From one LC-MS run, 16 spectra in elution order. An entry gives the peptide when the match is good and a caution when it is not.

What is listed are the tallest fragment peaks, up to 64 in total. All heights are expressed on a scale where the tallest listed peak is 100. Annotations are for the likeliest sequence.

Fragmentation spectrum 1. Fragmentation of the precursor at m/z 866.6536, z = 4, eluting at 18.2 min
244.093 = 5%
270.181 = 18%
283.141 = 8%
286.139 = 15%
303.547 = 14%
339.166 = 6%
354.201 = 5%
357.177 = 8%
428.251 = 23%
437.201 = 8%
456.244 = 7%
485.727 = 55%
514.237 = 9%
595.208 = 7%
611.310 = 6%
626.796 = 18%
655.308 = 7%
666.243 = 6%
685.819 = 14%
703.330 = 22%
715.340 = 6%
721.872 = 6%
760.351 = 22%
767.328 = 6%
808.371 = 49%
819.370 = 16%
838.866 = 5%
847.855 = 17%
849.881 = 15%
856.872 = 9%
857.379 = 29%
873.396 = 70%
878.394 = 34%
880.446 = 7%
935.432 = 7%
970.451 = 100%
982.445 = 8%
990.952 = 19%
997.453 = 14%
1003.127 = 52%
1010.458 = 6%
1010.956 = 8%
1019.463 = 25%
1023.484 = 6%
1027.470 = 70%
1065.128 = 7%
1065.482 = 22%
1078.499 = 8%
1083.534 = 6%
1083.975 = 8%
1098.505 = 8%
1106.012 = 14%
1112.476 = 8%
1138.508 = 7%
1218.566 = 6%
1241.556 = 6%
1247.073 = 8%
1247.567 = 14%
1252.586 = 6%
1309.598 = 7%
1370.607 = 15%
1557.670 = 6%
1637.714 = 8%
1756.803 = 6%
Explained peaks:
703.330	y7
760.351	y8
873.396	y9
437.201	y9^2
970.451	y10
485.727	y10^2
1027.470	y11
514.237	y11^2
1247.567	b28^2
982.445	b33^3
1010.458	y11-17
1138.508	y12-17
1023.484	y22-17^2
1252.586	y27-17^2
1557.670	b35-17^2
283.141	int(QGP)
ID: GNSGEP[Oxidation]GAP[Oxidation]GSKGDTGAKGEP[Oxidation]GPVGVQGPP[Oxidation]GP[Oxidation]AGEEGK (30%)

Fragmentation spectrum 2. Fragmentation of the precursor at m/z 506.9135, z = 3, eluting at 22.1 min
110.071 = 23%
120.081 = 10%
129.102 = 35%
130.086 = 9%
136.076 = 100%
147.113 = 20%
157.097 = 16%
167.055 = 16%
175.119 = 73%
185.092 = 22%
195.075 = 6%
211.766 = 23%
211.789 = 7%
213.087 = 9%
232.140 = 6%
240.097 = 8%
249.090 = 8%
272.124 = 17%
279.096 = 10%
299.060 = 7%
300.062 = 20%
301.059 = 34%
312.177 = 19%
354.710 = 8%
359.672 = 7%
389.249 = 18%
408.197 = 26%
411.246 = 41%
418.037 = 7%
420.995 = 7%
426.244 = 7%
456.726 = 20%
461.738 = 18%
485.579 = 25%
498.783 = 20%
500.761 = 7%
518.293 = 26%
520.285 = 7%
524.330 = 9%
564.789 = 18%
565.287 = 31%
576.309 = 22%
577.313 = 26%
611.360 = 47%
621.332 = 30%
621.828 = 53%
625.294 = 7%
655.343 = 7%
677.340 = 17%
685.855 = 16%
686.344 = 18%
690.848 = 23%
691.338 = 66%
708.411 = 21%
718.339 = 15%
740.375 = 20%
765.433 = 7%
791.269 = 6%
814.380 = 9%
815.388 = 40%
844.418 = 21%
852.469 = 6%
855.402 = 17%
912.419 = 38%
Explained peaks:
175.119	y1
389.249	y3
518.293	y4
844.418	y8
500.761	y9^2
565.287	y10^2
621.828	y11^2
686.344	y12^2
677.340	y12-18^2
213.087	b2-64
249.090	a2
485.579	precursor-64^3
ID: M[Oxidation]ELERPGGN[Deamidated]EITR (90%)
Calculated mass: 1517.7144 Da | Species: Homo sapiens

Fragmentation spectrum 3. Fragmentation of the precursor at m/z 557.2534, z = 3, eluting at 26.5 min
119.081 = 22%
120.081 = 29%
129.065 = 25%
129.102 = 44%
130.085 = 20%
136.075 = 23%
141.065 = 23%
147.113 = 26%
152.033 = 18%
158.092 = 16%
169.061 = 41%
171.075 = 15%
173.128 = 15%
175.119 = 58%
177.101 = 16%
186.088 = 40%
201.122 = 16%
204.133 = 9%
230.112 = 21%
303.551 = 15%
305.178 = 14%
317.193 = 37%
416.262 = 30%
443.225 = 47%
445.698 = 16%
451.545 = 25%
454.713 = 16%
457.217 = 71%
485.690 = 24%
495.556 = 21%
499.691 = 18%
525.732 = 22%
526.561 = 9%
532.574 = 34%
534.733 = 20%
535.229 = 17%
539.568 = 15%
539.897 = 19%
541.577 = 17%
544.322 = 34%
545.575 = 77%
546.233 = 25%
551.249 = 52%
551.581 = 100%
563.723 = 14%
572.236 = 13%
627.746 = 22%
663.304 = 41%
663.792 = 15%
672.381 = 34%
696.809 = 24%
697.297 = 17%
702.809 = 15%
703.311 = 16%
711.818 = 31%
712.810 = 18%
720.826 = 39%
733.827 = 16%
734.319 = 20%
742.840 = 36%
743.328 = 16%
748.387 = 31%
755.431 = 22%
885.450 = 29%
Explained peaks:
175.119	y1
317.193	y3
416.262	y4
544.322	y5
672.381	y6
457.217	y13^3
742.840	y14^2
186.088	b2
525.732	y10-18^2
733.827	y14-18^2
734.319	y14-17^2
169.061	b2-17
158.092	a2
551.249	precursor-18^3
551.581	precursor-17^3
230.112	int(AAS)
ID: GQDSTIAASEQQVAAR with a calcium ion in place of two protons (+37.947 Da) (unlocalised) (40%)

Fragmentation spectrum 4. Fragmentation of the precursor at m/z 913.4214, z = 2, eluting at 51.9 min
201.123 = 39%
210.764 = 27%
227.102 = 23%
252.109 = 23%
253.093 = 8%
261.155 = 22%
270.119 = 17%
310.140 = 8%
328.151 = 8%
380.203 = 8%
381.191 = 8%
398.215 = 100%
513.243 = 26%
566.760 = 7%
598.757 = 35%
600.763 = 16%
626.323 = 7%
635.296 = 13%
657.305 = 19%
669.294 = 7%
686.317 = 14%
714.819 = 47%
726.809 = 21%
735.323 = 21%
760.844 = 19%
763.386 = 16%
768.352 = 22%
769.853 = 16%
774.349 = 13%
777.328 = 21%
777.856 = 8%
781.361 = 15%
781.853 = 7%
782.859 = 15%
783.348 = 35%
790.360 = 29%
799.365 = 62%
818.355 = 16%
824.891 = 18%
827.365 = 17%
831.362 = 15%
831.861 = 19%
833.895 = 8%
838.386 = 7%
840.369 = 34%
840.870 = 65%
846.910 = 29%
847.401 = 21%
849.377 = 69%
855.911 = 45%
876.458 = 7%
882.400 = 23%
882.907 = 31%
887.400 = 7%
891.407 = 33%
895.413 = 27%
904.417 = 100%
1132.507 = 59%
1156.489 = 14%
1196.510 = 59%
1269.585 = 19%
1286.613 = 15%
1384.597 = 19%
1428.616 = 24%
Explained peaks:
261.155	y2
398.215	y3
513.243	y4
626.323	y5
763.386	y6
876.458	y7
799.365	y13^2
855.911	y14^2
600.763	b10^2
657.305	b11^2
1428.616	b12
714.819	b12^2
783.348	b13^2
840.369	b14^2
380.203	y3-18
381.191	y3-17
790.360	y13-18^2
846.910	y14-18^2
847.401	y14-17^2
774.349	b13-18^2
831.362	b14-18^2
831.861	b14-17^2
201.123	a2
904.417	precursor-18^2
252.109	int(HN)
253.093	int(DH)
840.870	b14^2+i
ID: DLPETLNELHLDHNK with a calcium ion in place of two protons (+37.947 Da) (unlocalised) (90%)
Species: Homo sapiens

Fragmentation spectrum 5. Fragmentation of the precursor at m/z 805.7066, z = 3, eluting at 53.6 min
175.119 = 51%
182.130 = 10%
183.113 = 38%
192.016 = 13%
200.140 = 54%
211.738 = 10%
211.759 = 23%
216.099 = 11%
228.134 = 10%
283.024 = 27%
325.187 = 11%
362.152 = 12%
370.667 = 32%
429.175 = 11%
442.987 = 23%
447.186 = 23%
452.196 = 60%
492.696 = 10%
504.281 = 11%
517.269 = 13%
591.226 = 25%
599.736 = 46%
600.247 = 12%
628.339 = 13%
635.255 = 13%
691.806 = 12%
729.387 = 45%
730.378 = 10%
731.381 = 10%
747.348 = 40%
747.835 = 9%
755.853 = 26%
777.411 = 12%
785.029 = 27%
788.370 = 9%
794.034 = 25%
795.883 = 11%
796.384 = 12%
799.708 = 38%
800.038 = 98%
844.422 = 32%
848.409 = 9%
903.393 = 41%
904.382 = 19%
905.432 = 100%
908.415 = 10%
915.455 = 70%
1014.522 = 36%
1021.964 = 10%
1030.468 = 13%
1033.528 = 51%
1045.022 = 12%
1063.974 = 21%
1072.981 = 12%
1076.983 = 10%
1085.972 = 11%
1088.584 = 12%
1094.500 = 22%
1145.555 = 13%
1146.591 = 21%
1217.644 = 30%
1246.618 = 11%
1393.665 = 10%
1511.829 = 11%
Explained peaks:
175.119	y1
504.281	y4
848.409	y7
905.432	y8
1033.528	y9
517.269	y9^2
1217.644	y11
1030.468	y18^2
1094.500	y19^2
228.134	b2
755.853	b13^2
1021.964	y18-17^2
1085.972	y19-17^2
200.140	a2
799.708	precursor-18^3
800.038	precursor-17^3
ID: QVQSLTC[Carbamidomethyl]EVDALKGTNESLER and a calcium ion in place of two protons (+37.947 Da), position not fixed by the fragments (40%)

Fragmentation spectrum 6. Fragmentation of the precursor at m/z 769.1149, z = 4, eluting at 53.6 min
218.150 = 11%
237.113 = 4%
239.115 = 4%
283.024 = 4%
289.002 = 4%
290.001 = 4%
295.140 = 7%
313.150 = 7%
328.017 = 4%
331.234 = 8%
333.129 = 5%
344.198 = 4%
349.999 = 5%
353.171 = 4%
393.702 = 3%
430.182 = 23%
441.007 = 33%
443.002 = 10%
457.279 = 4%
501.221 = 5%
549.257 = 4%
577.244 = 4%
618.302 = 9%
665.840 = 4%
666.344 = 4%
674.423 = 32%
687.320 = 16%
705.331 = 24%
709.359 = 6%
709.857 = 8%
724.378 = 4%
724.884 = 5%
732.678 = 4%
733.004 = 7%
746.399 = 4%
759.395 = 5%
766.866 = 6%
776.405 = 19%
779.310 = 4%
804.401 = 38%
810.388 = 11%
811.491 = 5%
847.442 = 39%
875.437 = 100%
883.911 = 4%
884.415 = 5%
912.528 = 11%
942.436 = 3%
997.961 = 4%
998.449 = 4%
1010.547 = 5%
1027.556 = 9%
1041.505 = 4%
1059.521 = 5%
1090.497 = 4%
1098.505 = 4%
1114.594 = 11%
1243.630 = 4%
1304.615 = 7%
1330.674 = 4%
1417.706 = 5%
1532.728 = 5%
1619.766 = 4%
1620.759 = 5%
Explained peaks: nothing assigned
ID: no reliable match

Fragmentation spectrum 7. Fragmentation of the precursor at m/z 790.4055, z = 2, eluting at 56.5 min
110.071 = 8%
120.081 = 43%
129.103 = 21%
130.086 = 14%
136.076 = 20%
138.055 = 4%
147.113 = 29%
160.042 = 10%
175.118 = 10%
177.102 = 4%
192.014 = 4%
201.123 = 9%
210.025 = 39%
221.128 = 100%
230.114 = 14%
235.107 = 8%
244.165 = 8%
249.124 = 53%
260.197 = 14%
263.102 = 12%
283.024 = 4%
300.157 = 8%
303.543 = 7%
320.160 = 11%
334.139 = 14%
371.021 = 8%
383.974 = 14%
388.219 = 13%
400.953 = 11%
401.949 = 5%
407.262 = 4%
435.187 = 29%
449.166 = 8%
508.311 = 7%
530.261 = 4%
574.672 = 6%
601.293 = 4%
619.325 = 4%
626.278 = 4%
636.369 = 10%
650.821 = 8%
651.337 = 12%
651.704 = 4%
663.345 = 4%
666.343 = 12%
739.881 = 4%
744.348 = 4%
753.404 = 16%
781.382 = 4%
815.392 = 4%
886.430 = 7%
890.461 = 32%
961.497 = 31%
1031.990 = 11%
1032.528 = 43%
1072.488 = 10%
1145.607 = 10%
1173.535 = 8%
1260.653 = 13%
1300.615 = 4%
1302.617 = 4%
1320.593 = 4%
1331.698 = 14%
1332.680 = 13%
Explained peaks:
147.113	y1
260.197	y2
407.262	y3
508.311	y4
636.369	y5
249.124	b2
320.160	b3
435.187	b4
129.103	y1-18
130.086	y1-17
530.261	b5-18
601.293	b6-18
221.128	a2
300.157	int(ADL)
334.139	int(FAD)
110.071	imm(H)
120.081	imm(F)
ID: TFADLAAHN[Deamidated]QTFLK via the M+2 peak (85%)
Calculated mass: 1576.7886 Da | Species: Homo sapiens

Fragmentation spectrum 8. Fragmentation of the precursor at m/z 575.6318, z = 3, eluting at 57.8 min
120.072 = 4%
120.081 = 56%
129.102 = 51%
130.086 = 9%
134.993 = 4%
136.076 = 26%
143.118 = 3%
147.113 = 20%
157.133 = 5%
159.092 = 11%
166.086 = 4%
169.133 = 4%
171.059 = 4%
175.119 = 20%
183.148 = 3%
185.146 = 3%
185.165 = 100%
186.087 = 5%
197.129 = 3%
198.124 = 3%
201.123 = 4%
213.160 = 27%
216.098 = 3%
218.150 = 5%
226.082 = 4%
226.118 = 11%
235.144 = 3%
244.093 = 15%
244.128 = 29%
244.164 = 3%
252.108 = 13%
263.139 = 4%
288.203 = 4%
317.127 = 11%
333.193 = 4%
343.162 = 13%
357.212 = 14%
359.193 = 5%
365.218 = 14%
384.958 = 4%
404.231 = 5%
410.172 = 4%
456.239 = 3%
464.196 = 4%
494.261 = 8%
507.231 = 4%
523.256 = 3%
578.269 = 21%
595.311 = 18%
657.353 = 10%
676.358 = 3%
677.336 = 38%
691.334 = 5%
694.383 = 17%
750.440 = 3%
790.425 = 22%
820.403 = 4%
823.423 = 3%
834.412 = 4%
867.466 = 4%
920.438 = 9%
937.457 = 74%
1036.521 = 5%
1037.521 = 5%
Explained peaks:
244.164	y2
359.193	y3
657.353	y6
252.108	b2
507.231	b5
578.269	b6
677.336	b7
790.425	b8
317.127	int(MGQ)
357.212	int(IN[Deamidated]K)
464.196	int(FMGQ)
120.081	imm(F)
ID: HNPTGAVLFMGQIN[Deamidated]KP (90%)
Calculated mass: 1723.8716 Da | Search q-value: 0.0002 | Species: Homo sapiens

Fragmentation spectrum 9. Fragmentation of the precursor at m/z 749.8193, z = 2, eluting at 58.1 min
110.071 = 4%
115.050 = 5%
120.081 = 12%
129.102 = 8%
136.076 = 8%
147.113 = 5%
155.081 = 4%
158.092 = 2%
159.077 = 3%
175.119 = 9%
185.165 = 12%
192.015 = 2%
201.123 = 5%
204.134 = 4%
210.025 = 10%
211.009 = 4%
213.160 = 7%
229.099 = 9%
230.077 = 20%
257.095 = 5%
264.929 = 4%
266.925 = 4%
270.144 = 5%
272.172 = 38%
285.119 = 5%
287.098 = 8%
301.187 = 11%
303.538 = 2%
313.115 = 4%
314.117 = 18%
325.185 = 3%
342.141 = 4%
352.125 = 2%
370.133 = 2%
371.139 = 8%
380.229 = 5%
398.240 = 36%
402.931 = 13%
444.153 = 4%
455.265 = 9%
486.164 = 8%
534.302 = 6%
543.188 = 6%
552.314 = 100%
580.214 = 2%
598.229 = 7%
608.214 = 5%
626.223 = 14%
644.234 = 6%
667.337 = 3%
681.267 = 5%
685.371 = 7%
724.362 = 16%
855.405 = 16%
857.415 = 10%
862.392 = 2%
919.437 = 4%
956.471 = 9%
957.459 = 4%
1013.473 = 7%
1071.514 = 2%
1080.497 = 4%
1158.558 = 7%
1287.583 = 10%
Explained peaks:
147.113	y1
204.134	y2
301.187	y3
398.240	y4
455.265	y5
552.314	y6
667.337	y7
724.362	y8
855.405	y9
1013.473	y11
257.095	b2
314.117	b3
371.139	b4
486.164	b5
543.188	b6
644.234	b7
129.102	y1-18
380.229	y4-18
626.223	b7-18
229.099	a2
115.050	int(GG)
155.081	int(PG)
159.077	int(GT)
230.077	int(GGD)
287.098	int(GGDG)
ID: C[Pyro-carbamidomethyl]IGGDGTMGDPGPPGK (75%)

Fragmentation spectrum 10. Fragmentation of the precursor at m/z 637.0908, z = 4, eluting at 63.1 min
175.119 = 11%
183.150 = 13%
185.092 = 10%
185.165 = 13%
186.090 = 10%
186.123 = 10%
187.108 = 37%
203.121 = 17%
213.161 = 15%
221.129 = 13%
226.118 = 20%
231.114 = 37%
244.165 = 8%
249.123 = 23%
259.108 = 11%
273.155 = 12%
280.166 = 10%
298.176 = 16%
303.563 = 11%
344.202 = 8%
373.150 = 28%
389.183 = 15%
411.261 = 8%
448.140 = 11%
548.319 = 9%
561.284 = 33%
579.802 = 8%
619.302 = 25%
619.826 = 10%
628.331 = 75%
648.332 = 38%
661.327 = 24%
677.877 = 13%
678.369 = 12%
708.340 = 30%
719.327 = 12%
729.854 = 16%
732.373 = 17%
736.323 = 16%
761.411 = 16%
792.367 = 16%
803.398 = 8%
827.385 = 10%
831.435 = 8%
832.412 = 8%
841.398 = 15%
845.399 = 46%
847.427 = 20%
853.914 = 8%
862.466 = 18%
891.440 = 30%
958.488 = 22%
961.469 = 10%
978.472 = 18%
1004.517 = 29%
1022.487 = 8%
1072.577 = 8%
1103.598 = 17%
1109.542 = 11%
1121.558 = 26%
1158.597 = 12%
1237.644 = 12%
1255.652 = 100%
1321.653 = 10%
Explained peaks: nothing assigned
ID: no reliable match

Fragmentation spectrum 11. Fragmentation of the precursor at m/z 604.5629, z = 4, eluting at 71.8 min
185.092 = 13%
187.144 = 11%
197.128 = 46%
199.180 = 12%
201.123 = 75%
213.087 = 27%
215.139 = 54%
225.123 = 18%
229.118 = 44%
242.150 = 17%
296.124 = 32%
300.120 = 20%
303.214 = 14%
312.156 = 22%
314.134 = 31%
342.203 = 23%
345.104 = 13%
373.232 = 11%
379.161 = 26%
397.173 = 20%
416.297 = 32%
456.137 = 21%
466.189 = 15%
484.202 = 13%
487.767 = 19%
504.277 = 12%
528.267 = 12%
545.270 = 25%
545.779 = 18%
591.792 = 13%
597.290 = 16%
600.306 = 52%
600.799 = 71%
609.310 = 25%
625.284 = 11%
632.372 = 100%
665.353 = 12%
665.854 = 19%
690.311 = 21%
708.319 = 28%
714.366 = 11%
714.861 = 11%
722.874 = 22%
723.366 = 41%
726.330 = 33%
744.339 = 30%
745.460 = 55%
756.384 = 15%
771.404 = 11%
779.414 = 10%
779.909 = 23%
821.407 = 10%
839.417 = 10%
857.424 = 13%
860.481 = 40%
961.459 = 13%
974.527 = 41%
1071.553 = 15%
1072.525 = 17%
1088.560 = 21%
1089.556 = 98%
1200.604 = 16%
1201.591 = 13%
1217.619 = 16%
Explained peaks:
303.214	y2
416.297	y3
632.372	y5
745.460	y6
373.232	y6^2
860.481	y7
974.527	y8
487.767	y8^2
1089.556	y9
1217.619	y10
609.310	y10^2
665.854	y11^2
723.366	y12^2
779.909	y13^2
744.339	b7
857.424	b8
1071.553	y9-18
1072.525	y9-17
600.799	y10-17^2
714.366	y12-18^2
714.861	y12-17^2
771.404	y13-17^2
225.123	b2-18
312.156	b3-18
625.284	b6-18
726.330	b7-18
839.417	b8-18
215.139	a2
600.306	precursor-17^4
185.092	int(SP)
201.123	int(IS)
213.087	int(PD)
229.118	int(LD)
242.150	int(LQ)
296.124	int(PDT-18)
300.120	int(SPD)
314.134	int(PDT)
342.203	int(LLD)
345.104	int(N[Deamidated]ND)
528.267	int(PDTTL)
ID: EISPDTTLLDLQN[Deamidated]NDISELRK (98%)
Calculated mass: 2414.2177 Da | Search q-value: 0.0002 | Species: Homo sapiens

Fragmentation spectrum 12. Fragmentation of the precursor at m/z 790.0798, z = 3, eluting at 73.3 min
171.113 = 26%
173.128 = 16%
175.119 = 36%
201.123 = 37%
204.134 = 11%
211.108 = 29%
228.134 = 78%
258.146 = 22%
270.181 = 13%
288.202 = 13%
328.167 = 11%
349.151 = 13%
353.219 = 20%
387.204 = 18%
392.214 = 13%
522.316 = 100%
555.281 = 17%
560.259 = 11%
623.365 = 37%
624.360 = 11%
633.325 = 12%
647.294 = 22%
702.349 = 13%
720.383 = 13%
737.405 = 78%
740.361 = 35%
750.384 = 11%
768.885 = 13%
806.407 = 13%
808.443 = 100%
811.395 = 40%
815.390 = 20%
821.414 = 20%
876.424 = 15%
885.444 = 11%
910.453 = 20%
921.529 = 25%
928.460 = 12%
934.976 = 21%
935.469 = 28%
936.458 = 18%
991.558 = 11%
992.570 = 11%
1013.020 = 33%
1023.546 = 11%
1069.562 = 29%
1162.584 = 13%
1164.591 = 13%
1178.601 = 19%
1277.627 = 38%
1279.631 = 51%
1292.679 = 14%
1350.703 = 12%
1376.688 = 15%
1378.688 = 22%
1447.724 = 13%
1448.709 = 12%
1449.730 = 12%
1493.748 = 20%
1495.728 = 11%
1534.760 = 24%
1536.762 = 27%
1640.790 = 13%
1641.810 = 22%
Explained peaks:
175.119	y1
806.407	y6
935.469	y7
1164.591	y9
1292.679	y10
1641.810	y13
821.414	y13^2
885.444	y14^2
934.976	y15^2
1013.020	y17^2
1069.562	y18^2
876.424	y14-18^2
910.453	b16-18^2
ID: TQIGVVQFSDKTKEEFQLNR via the M+1 peak (75%); TQ[Deamidated]IGVVQFSDKTKEEFQLNR (25%)
The 1 Da shift has two readings: isotope or deamidation.
Species: Homo sapiens

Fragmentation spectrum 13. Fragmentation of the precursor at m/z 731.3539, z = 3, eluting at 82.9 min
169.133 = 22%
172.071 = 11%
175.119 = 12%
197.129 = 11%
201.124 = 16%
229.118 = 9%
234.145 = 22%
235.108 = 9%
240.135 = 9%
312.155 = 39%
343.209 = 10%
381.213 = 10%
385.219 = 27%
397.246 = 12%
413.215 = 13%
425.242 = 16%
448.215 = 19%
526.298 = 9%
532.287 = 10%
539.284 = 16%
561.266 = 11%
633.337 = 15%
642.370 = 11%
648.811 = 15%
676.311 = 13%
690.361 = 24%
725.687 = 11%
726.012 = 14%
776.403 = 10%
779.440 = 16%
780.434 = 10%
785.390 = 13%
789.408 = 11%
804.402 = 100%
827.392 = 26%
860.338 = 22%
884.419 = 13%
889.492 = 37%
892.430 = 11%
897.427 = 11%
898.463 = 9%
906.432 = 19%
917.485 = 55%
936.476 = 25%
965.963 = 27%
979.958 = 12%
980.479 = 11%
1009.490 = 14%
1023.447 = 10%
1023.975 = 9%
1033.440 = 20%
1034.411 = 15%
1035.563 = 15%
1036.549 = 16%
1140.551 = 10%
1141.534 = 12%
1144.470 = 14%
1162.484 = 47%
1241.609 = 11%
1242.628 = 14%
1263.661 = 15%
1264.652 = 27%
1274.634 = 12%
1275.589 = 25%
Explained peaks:
234.145	y2
381.213	y3
539.284	y5
1162.484	y10
1275.589	y11
385.219	b3
532.287	b4
633.337	b5
690.361	b6
804.402	b7
917.485	b8
648.811	b11^2
827.392	b14^2
906.432	b16^2
979.958	b17^2
1144.470	y10-18
1009.490	y18-18^2
897.427	b16-18^2
776.403	a7
889.492	a8
725.687	precursor-17^3
172.071	int(GN)
201.124	int(LD-28)
229.118	int(LD)
235.108	int(FS)
ID: RLDFTGNLIEDIEDGTFSK and a sodium ion in place of a proton (+21.982 Da), position not fixed by the fragments (90%)
Species: Homo sapiens

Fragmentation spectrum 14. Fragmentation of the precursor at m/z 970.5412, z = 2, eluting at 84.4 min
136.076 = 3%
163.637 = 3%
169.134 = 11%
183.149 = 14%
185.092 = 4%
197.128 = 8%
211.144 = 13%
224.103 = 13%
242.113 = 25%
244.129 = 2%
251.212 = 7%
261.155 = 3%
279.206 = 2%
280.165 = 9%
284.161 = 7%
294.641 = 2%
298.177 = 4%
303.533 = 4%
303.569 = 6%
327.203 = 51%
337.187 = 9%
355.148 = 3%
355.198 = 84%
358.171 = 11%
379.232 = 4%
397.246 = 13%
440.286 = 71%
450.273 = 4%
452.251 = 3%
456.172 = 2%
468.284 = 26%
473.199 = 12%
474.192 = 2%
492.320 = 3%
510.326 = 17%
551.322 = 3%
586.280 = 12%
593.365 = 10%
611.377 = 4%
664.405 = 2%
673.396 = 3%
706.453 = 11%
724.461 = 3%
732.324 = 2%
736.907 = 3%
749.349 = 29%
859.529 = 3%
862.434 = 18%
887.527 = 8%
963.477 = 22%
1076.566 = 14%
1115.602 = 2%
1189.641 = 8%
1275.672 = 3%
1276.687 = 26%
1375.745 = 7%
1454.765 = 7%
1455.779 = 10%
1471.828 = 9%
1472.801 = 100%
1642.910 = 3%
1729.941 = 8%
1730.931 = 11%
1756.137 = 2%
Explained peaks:
261.155	y2
358.171	y3
473.199	y4
586.280	y5
749.349	y6
862.434	y7
963.477	y8
1076.566	y9
1189.641	y10
1276.687	y11
1375.745	y12
1472.801	y13
736.907	y13^2
1642.910	y15
1729.941	y16
211.144	b2
298.177	b3
355.198	b4
468.284	b5
664.405	b7
244.129	y2-17
456.172	y4-17
732.324	y6-17
1455.779	y13-17
280.165	b3-18
337.187	b4-18
450.273	b5-18
183.149	a2
327.203	a4
440.286	a5
169.134	int(PV-28)
185.092	int(PS)
197.128	int(PV)
224.103	int(PSG-18)
242.113	int(PSG)
284.161	int(PVS)
397.246	int(LPVS)
452.251	int(PSGLP)
510.326	int(PVSLL)
551.322	int(PSGLPV)
611.377	int(PVSLLT)
136.076	imm(Y)
1730.931	y16+i
ID: LPSGLPVSLLTLYLDN[Ammonia-loss]NK (60%); LPSGLPVSLLTLYLDNN[Ammonia-loss]K (15%)
Positional isomers that this scan does not fully resolve.

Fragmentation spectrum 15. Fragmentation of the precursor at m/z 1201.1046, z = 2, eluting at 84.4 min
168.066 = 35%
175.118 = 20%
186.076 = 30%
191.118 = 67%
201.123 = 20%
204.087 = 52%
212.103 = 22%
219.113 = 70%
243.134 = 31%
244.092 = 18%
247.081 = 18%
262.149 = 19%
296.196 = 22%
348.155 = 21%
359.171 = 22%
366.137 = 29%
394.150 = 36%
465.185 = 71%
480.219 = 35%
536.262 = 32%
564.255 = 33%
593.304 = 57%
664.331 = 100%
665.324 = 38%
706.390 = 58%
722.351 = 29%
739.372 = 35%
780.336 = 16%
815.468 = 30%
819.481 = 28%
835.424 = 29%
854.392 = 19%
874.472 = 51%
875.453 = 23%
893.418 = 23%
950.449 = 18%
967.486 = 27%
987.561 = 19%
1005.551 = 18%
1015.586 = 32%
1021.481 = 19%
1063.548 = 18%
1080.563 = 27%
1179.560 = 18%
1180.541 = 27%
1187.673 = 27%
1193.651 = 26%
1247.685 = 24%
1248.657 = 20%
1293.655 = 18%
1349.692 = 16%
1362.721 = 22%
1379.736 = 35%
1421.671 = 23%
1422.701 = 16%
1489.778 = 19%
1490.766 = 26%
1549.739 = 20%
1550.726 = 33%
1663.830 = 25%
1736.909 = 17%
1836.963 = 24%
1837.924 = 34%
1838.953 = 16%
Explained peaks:
175.118	y1
1490.766	y12
201.123	b2
1080.563	b10
1193.651	b11
875.453	y7-17
893.418	b8-17
1837.924	b16-18
ID: ISRGYDFAAVLEWFAERVDR via the M+1 peak (35%); VC[Carbamidomethyl]LAEVYQDKALVGDFM[Oxidation]NRR via the M+1 peak (5%)
Another sequence also explains some of the peaks.

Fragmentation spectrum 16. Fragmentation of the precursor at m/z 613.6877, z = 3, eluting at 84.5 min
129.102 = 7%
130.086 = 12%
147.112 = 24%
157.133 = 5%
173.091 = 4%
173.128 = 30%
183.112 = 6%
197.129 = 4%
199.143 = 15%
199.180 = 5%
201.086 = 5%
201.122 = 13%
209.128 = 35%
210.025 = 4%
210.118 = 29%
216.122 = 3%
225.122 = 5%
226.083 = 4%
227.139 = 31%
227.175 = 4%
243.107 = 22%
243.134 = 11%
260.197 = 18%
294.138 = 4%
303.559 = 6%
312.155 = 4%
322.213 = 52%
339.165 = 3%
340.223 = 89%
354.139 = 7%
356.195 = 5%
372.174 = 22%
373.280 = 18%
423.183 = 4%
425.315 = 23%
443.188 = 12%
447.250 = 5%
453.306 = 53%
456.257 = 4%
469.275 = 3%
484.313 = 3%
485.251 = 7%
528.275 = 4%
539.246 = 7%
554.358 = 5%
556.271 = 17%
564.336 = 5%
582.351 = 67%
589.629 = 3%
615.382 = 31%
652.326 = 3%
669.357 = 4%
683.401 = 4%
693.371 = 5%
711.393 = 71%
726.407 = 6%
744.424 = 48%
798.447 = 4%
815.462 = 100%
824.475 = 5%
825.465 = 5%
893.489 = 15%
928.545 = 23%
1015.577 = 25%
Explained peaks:
147.112	y1
260.197	y2
373.280	y3
615.382	y5
744.424	y6
815.462	y7
928.545	y8
1015.577	y9
227.139	b2
340.223	b3
453.306	b4
582.351	b5
711.393	b6
824.475	b7
129.102	y1-18
130.086	y1-17
484.313	y4-17
726.407	y6-18
209.128	b2-18
322.213	b3-18
564.336	b5-18
893.489	b8-18
199.143	a2
425.315	a4
554.358	a5
683.401	a6
173.091	int(AE-28)
173.128	int(SL-28)
183.112	int(SL-18)
199.180	int(LL-28)
201.086	int(AE)
201.122	int(SL)
225.122	int(LE-18)
227.175	int(LL)
243.107	int(NQ)
243.134	int(LE)
356.195	int(NQL)
372.174	int(LEE)
443.188	int(AENQ)
469.275	int(NQLL)
ID: [Delta:H(2)C(2)]-LSLLEELSLAENQLLK (90%)
Calculated mass: 1838.0401 Da | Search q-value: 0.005 | Species: Homo sapiens

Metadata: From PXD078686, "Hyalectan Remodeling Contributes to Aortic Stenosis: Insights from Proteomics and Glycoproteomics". The sample is from Homo sapiens. Human aortic valve leaflets from heart transplant donors (controls) and from patients with calcific aortic valve disease, the latter split into noncalcified and calcified regions, were profiled by extracellular matrix proteomics to study hyalectan remodelling. This dataset holds the guanidine hydrochloride (core matrisome) extracts. Conditions of this sample: material: aortic valve leaflet; extract: 4 M guanidine hydrochloride extract (core matrisome), deglycosylated. Digest: trypsin. Spectra were acquired by HCD fragmentation; the instrument was Q Exactive HF.